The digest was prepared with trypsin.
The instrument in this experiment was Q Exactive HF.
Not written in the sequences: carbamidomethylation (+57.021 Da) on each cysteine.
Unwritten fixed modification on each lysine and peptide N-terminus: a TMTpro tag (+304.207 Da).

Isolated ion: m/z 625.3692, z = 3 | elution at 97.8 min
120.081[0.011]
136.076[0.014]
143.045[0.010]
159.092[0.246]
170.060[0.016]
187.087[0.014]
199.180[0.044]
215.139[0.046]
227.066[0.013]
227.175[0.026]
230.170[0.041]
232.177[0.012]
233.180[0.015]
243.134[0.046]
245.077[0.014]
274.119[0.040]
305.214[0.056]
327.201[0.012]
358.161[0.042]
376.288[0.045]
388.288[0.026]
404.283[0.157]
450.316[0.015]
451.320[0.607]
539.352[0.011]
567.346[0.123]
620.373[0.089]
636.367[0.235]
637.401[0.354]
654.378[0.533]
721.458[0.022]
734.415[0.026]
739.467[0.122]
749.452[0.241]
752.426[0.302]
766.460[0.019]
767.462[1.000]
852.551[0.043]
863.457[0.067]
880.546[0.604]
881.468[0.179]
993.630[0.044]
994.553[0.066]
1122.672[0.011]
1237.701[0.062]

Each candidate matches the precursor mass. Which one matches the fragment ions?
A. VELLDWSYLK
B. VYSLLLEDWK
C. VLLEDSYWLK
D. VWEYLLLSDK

VYSLLLEDWK, option B.

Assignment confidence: 99%
Interpreted peaks: imm Y at 136.076, imm W at 159.092, int LL-CO at 199.180, int LE-CO at 215.139, int ED-H2O at 227.066, int LL at 227.175, int LE at 243.134, int ED at 245.077, tag ion at 305.214, int LED at 358.161, a1 at 376.288, b1 at 404.283, y1 at 451.320, a2 at 539.352, b2 at 567.346, y2-NH3 at 620.373, b3-H2O at 636.367, y2 at 637.401, b3 at 654.378, y3-H2O at 734.415, a4 at 739.467, b4-H2O at 749.452, y3 at 752.426, b4 at 767.462, a5 at 852.551, y4-H2O at 863.457, b5 at 880.546, y4 at 881.468, b6 at 993.630, y5 at 994.553, b7 at 1122.672, b8 at 1237.701